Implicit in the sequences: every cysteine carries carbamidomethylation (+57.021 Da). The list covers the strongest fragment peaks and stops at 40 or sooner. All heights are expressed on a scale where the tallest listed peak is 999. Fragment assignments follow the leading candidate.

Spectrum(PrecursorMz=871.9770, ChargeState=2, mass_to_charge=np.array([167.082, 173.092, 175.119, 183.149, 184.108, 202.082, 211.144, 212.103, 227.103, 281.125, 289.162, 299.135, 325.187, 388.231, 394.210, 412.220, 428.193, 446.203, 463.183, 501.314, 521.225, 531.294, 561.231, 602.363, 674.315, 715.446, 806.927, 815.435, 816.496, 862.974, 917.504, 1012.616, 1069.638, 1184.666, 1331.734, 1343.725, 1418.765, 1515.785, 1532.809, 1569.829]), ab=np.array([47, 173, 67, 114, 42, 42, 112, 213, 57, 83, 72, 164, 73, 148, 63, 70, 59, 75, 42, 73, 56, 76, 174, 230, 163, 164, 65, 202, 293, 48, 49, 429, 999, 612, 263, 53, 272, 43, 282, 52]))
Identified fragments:
175.12 → y1
183.15 → a2
184.11 → internal-PN-CO
202.08 → internal-NS
211.14 → b2
212.10 → internal-PN
281.13 → internal-PNS-H2O
289.16 → y2
299.14 → internal-PNS
325.19 → b3
388.23 → y3
394.21 → b4-H2O
412.22 → b4
446.20 → internal-PNSF
501.31 → y4
561.23 → internal-PNSFD
602.36 → y5
674.32 → b6
715.45 → y6
806.93 → y15-NH3^2+
815.44 → y15^2+
816.50 → y7
862.97 → precursor-H2O^2+
1012.62 → y9
1069.64 → y10
1184.67 → y11
1331.73 → y12
1418.77 → y13
1515.79 → y14-NH3
1532.81 → y14
Assignment: LPNSFDGPVTITIVNR - 0.99
Modifications: none | Precursor mass error: +1.8 ppm | Explained intensity: 89% | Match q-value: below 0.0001 | From protein: CD44 antigen (Cd44, P15379) | Taxon: Mus musculus

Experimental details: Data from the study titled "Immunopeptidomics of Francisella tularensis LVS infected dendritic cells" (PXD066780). MHC-II (I-Ab) complexes were immunoprecipitated with Y-3P antibody, acid-eluted and cleaned by SCX and C18 solid-phase extraction. Bacterial pellets were lysed in SDC and digested with Lys-C/trypsin. Nano-LC C18 reversed phase with positive-mode HCD DDA on a Q Exactive. These are peptides measured without any protease digest. Acquisition instrument: Q Exactive.